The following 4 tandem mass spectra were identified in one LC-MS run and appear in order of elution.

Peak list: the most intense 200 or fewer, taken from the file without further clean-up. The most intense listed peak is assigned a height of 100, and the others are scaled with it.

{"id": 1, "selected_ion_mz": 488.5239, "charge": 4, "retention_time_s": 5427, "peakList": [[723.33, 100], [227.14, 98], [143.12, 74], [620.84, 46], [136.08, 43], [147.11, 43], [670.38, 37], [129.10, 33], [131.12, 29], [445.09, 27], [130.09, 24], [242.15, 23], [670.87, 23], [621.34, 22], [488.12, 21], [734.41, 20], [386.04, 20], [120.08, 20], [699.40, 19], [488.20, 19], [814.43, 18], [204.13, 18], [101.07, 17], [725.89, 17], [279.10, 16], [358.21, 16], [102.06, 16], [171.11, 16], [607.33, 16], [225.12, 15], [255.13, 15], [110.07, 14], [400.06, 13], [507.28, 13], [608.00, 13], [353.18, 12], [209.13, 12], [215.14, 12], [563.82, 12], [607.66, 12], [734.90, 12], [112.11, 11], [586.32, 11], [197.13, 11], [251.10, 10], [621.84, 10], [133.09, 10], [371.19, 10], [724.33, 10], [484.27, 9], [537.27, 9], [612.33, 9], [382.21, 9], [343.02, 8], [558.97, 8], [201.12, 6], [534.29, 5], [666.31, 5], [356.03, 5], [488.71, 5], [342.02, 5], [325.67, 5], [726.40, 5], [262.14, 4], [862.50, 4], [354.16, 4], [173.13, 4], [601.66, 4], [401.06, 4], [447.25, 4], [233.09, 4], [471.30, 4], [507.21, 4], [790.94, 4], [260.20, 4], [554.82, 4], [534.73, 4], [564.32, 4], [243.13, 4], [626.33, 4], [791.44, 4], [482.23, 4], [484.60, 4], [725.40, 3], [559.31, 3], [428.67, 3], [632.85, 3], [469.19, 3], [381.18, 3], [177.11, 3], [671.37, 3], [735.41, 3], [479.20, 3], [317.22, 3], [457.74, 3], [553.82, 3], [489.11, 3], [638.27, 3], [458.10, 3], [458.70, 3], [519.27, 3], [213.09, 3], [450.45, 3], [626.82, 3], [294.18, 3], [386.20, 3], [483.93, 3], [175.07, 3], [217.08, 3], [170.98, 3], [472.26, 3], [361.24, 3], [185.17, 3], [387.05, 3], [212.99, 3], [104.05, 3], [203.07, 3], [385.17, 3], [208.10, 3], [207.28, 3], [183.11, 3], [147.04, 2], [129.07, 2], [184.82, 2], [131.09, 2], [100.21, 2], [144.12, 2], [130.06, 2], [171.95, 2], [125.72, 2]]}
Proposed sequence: LQELQVNLVRSHSSGVGK (confidence 99%)
Explained intensity: 33%
Taxon: Homo sapiens
Matched peaks: 101.07 (immonium Q) | 102.06 (immonium E) | 110.07 (immonium H) | 129.10 (y(1)-H2O) | 130.09 (y(1)-NH3) | 131.09 (y(1)-NH3 13C) | 147.11 (y(1)) | 204.13 (y(2)) | 225.12 (b(2)-NH3) | 242.15 (b(2)) | 353.18 (b(3)-H2O) | 354.16 (b(3)-NH3) | 371.19 (b(3)) | 447.25 (y(5)) | 457.74 (y(9) 2+) | 484.27 (b(4)) | 507.28 (y(10) 2+) | 534.29 (y(6)) | 554.82 (y(11)-H2O 2+) | 563.82 (y(11) 2+) | 564.32 (y(11) 2+ 13C) | 612.33 (b(5)) | 620.84 (y(12) 2+) | 621.34 (y(12) 2+ 13C) | 621.84 (y(12) 2+ 13C2) | 670.38 (y(13) 2+) | 670.87 (y(13) 2+ 13C) | 725.40 (y(14)-H2O 2+) | 725.89 (y(14)-NH3 2+) | 734.41 (y(14) 2+) | 790.94 (y(15) 2+)

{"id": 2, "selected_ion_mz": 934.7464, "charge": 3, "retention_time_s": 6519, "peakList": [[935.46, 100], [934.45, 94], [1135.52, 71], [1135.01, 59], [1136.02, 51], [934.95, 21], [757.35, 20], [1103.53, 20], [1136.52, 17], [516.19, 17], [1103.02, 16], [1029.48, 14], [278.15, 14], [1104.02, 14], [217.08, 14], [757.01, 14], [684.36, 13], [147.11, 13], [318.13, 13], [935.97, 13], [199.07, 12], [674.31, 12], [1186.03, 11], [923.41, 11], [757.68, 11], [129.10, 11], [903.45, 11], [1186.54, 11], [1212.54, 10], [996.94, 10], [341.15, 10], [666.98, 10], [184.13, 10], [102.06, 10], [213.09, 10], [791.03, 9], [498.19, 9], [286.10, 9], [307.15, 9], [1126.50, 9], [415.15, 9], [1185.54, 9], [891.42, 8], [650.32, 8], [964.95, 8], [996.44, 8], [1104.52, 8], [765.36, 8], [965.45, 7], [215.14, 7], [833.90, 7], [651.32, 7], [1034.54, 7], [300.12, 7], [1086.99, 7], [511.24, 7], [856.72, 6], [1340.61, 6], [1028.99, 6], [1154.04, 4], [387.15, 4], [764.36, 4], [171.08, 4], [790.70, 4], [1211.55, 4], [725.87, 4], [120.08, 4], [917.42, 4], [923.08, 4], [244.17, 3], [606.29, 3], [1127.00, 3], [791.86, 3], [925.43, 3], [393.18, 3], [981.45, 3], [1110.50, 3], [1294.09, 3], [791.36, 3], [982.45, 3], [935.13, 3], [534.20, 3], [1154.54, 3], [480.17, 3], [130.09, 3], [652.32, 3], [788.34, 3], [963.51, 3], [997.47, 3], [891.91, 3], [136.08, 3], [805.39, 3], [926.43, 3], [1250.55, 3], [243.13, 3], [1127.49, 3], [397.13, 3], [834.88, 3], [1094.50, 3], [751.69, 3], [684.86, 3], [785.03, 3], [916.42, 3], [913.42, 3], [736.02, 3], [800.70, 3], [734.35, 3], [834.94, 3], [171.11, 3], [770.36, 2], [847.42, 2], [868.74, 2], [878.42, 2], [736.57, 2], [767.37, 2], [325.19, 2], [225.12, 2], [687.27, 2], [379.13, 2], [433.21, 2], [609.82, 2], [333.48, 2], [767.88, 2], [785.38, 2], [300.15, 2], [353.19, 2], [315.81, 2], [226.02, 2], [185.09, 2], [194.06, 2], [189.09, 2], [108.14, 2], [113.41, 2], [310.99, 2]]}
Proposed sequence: ESSETPDQFM(ox)TADETRNLQNVDMK (confidence 99%)
Explained intensity: 40%
Taxon: Homo sapiens
Matched peaks: 102.06 (a(1)) | 120.08 (immonium F) | 129.10 (y(1)-H2O) | 130.09 (y(1)-NH3) | 147.11 (y(1)) | 189.09 (a(2)) | 199.07 (b(2)-H2O) | 217.08 (b(2)) | 278.15 (y(2)) | 286.10 (b(3)-H2O) | 300.12 (internal SET-H2O) | 318.13 (internal SET) | 341.15 (internal PDQ) | 393.18 (y(3)) | 415.15 (b(4)-H2O) | 516.19 (b(5)-H2O) | 534.20 (b(5)) | 606.29 (y(5)) | 609.82 (y(10) 2+) | 734.35 (y(6)) | 767.37 (y(13) 2+) | 847.42 (y(7)) | 891.42 (y(15) 2+) | 964.95 (y(16) 2+) | 965.45 (y(16) 2+ 13C) | 1103.02 (y(19)-CH4SO 2+) | 1103.53 (y(19)-CH4SO 2+ 13C) | 1126.50 (y(19)-NH3 2+) | 1127.00 (y(19)-NH3 2+ 13C) | 1135.01 (y(19) 2+) | 1135.52 (y(19) 2+ 13C) | 1136.02 (y(19) 2+ 13C2) | 1136.52 (y(19) 2+ 13C3) | 1185.54 (y(20) 2+) | 1186.03 (y(20) 2+ 13C) | 1186.54 (y(20) 2+ 13C2)

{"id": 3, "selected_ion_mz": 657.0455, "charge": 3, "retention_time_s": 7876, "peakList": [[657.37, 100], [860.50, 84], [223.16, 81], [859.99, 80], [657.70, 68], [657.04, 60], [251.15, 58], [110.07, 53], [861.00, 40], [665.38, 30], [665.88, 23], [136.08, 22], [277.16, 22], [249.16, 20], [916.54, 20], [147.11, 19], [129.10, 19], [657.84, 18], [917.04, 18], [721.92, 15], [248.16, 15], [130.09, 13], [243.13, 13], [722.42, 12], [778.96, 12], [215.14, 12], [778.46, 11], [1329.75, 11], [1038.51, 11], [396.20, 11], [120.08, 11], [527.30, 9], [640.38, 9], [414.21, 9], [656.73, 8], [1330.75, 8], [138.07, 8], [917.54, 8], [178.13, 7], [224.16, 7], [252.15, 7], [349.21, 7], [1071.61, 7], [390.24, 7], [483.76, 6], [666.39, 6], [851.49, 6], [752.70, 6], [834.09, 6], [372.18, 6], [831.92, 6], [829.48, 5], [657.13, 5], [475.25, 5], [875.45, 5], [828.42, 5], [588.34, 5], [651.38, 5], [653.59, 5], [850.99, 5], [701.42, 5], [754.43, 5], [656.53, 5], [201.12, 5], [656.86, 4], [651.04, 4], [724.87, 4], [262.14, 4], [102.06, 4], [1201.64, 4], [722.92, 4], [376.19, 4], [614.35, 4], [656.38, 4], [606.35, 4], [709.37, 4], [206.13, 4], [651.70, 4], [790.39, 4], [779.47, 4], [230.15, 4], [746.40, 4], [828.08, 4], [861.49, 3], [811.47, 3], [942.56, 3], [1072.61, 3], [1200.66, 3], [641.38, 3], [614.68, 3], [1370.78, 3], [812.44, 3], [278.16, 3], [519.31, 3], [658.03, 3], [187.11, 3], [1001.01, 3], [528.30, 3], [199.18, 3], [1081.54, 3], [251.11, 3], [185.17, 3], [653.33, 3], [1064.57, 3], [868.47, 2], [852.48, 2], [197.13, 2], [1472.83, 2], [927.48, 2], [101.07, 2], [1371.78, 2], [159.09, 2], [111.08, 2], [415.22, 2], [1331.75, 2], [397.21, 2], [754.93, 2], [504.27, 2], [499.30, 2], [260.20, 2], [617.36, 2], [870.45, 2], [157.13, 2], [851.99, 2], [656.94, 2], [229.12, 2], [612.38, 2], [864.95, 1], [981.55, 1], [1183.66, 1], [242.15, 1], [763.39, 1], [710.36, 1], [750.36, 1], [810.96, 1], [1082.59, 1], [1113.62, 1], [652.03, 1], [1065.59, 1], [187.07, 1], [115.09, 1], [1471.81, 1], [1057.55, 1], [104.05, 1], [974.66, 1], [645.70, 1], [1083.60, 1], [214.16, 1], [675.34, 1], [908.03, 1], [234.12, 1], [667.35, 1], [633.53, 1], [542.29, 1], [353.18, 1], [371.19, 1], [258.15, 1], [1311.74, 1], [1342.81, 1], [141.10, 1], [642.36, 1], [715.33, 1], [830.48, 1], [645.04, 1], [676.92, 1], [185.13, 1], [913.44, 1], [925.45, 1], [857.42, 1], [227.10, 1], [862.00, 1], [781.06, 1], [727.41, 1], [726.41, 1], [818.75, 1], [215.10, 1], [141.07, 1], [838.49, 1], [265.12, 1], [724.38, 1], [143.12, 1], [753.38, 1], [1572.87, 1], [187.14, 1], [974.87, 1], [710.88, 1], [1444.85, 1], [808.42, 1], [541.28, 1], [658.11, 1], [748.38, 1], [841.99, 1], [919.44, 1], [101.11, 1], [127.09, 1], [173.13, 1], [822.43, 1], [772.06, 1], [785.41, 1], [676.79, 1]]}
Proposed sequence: HIYLLPSGRINVSGLTTK (confidence 99%)
Explained intensity: 76%
Taxon: Homo sapiens
Matched peaks: 101.11 (immonium K) | 110.07 (immonium H) | 111.08 (immonium H 13C) | 129.10 (y(1)-H2O) | 130.09 (y(1)-NH3) | 136.08 (immonium Y) | 147.11 (y(1)) | 187.11 (internal VS) | 187.14 (internal LT-CO) | 197.13 (internal LT-H2O) | 215.14 (internal LT) | 223.16 (a(2)) | 224.16 (a(2) 13C) | 230.15 (y(2)-H2O) | 248.16 (y(2)) | 249.16 (internal IY-CO) | 251.15 (b(2)) | 252.15 (b(2) 13C) | 258.15 (internal SGL) | 277.16 (internal IY) | 278.16 (internal IY 13C) | 349.21 (y(3)) | 390.24 (internal IYL) | 396.20 (b(3)-H2O) | 397.21 (b(3)-H2O 13C) | 414.21 (b(3)) | 415.22 (b(3) 13C) | 499.30 (a(4)) | 519.31 (y(5)) | 527.30 (b(4)) | 528.30 (b(4) 13C) | 588.34 (y(6)-H2O) | 606.35 (y(6)) | 612.38 (a(5)) | 640.38 (b(5)) | 641.38 (b(5) 13C) | 651.04 (parent-H2O 3+) | 651.38 (parent-H2O 3+ 13C) | 657.04 (parent 3+) | 657.37 (parent 3+ 13C) | 657.70 (parent 3+ 13C2) | 665.38 (y(13) 2+) | 665.88 (y(13) 2+ 13C) | 666.39 (y(13) 2+ 13C2) | 721.92 (y(14) 2+) | 722.42 (y(14) 2+ 13C) | 722.92 (y(14) 2+ 13C2) | 754.43 (b(14) 2+) | 754.93 (b(14) 2+ 13C) | 778.46 (y(15) 2+) | 778.96 (y(15) 2+ 13C) | 779.47 (y(15) 2+ 13C2) | 810.96 (b(15) 2+) | 850.99 (y(16)-H2O 2+) | 851.49 (y(16)-NH3 2+) | 851.99 (y(16)-NH3 2+ 13C) | 852.48 (b(16)-H2O 2+) | 859.99 (y(16) 2+) | 860.50 (y(16) 2+ 13C) | 861.00 (y(16) 2+ 13C2) | 861.49 (y(16) 2+ 13C3) | 908.03 (y(17)-NH3 2+) | 916.54 (y(17) 2+) | 917.04 (y(17) 2+ 13C) | 917.54 (y(17) 2+ 13C2) | 1071.61 (y(10)-NH3) | 1072.61 (y(10)-NH3 13C) | 1311.74 (y(13)-H2O) | 1329.75 (y(13)) | 1330.75 (y(13) 13C) | 1331.75 (y(13) 13C2)

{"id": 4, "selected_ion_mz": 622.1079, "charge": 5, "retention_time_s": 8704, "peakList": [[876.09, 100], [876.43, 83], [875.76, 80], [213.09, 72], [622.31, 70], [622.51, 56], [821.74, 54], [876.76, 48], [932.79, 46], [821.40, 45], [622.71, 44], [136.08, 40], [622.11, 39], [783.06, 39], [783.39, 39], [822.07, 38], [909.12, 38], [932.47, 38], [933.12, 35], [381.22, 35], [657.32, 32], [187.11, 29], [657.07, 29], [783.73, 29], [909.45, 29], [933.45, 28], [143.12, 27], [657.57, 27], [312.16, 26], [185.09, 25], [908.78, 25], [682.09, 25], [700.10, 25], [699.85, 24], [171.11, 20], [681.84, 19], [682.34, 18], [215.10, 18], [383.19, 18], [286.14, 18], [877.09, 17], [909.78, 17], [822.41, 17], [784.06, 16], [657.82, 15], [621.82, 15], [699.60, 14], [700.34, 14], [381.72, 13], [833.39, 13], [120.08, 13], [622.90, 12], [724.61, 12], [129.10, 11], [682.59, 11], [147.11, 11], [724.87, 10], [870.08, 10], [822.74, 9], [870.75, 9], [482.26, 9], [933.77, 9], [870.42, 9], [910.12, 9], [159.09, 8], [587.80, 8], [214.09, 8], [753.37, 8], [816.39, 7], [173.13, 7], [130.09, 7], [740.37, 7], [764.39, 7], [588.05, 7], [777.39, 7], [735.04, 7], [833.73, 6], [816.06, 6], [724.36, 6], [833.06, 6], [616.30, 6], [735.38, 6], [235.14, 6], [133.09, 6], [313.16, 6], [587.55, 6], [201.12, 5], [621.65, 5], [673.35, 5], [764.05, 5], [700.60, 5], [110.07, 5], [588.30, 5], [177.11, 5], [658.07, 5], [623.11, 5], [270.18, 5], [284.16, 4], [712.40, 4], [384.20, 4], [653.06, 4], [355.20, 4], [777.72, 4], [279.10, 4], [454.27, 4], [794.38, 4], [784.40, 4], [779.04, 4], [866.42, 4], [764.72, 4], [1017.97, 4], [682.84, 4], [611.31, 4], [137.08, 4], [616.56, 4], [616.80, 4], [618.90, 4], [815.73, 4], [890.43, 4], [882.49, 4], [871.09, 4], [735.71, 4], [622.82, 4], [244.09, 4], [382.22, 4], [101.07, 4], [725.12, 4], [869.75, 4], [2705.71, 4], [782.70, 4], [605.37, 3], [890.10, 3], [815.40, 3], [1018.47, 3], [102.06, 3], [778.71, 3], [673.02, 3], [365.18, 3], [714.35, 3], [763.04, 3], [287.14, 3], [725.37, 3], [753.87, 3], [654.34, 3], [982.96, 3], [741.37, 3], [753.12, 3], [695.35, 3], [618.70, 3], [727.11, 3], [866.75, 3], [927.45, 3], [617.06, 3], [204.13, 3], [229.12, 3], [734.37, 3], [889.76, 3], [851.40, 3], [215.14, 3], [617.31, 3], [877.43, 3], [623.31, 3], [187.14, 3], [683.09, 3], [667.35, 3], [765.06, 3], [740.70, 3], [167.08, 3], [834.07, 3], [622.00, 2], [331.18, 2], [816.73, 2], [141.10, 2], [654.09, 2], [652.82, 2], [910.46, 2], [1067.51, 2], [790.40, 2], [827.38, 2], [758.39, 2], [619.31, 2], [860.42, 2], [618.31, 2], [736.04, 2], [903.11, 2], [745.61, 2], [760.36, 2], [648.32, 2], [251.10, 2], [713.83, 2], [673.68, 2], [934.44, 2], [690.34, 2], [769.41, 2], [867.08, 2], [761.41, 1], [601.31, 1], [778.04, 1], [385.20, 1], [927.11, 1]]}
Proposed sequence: PDVAVYDGSWSEWFRRAPPESRVSQGK (confidence 90%)
Explained intensity: 63%
Taxon: Homo sapiens
Matched peaks: 101.07 (immonium Q) | 102.06 (immonium E) | 120.08 (immonium F) | 129.10 (y(1)-H2O) | 130.09 (y(1)-NH3) | 136.08 (immonium Y) | 137.08 (immonium Y 13C) | 143.12 (internal VA-CO) | 147.11 (y(1)) | 159.09 (immonium W) | 171.11 (internal VA) | 185.09 (a(2)) | 187.11 (y(2)-NH3) | 204.13 (y(2)) | 213.09 (b(2)) | 214.09 (b(2) 13C) | 215.10 (internal DV) | 251.10 (internal YD-CO) | 270.18 (internal VAV) | 279.10 (internal YD) | 284.16 (a(3)) | 286.14 (internal DVA) | 287.14 (internal DVA 13C) | 312.16 (b(3)) | 313.16 (b(3) 13C) | 355.20 (a(4)) | 365.18 (b(4)-H2O) | 381.22 (y(7) 2+) | 381.72 (y(7) 2+ 13C) | 382.22 (y(7) 2+ 13C2) | 383.19 (b(4)) | 384.20 (b(4) 13C) | 454.27 (a(5)) | 482.26 (b(5)) | 618.70 (parent-NH3 5+) | 618.90 (parent-NH3 5+ 13C) | 622.11 (parent 5+) | 622.31 (parent 5+ 13C) | 622.51 (parent 5+ 13C2) | 622.71 (parent 5+ 13C3) | 673.02 (y(17) 3+) | 673.35 (y(17) 3+ 13C) | 735.04 (y(18) 3+) | 735.38 (y(18) 3+ 13C) | 760.36 (b(7)) | 764.05 (y(19) 3+) | 764.39 (y(19) 3+ 13C) | 777.39 (parent 4+) | 782.70 (b(20) 3+) | 783.06 (y(20) 3+) | 783.39 (y(20) 3+ 13C) | 783.73 (y(20) 3+ 13C2) | 784.06 (y(20) 3+ 13C3) | 821.40 (y(21) 3+) | 821.74 (y(21) 3+ 13C) | 822.07 (y(21) 3+ 13C2) | 822.41 (y(21) 3+ 13C3) | 875.76 (y(22) 3+) | 876.09 (y(22) 3+ 13C) | 876.43 (y(22) 3+ 13C2) | 876.76 (y(22) 3+ 13C3) | 908.78 (y(23) 3+) | 909.12 (y(23) 3+ 13C) | 909.45 (y(23) 3+ 13C2) | 909.78 (y(23) 3+ 13C3) | 932.47 (y(24) 3+)

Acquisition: The sample is from Homo sapiens. Sample details: method: Q Exactive, LC-MS/MS. Proteolytic enzyme: trypsin. The technique used to fragment the peptides was HCD.